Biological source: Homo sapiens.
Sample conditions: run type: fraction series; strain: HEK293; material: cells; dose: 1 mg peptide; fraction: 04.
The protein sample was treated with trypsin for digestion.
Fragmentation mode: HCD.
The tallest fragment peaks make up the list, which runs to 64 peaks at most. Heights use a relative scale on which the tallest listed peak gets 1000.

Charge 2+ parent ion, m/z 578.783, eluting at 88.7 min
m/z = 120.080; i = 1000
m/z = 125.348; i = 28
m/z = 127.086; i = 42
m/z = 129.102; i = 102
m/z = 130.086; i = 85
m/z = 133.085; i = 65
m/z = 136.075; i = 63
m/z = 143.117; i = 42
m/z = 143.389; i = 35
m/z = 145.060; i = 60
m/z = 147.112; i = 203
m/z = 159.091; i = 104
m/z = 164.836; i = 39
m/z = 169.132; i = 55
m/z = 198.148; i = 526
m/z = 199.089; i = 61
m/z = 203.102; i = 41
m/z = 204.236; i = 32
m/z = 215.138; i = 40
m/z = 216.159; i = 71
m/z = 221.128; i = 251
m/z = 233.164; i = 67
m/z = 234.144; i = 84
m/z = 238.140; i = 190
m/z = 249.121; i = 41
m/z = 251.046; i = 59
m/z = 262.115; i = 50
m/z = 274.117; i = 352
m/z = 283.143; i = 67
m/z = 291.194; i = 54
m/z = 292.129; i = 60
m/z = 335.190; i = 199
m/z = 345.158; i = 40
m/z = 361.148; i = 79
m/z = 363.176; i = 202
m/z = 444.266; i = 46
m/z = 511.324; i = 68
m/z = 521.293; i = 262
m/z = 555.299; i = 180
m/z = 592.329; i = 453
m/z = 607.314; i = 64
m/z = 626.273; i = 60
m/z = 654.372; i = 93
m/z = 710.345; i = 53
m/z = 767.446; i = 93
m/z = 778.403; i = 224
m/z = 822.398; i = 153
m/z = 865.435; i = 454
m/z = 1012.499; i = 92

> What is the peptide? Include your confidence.
(carb)-TFSWASVTSK
Confidence: 99%

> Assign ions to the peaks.
m/z 147.11: y1
m/z 234.14: y2
m/z 335.19: y3
m/z 521.29: y5
m/z 592.33: y6
m/z 778.40: y7
m/z 865.44: y8
m/z 1012.50: y9
m/z 145.06: b1
m/z 292.13: b2
m/z 129.10: y1-H2O
m/z 130.09: y1-NH3
m/z 274.12: b2-H2O
m/z 361.15: b3-H2O
m/z 120.08: F immonium
m/z 159.09: W immonium

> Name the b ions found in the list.
b1 and b2.

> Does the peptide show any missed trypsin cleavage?
Zero missed sites.

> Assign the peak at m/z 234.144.
The peak at m/z 234.144 is the ion y2, which here means the last 2 residues (SK), charge 1+.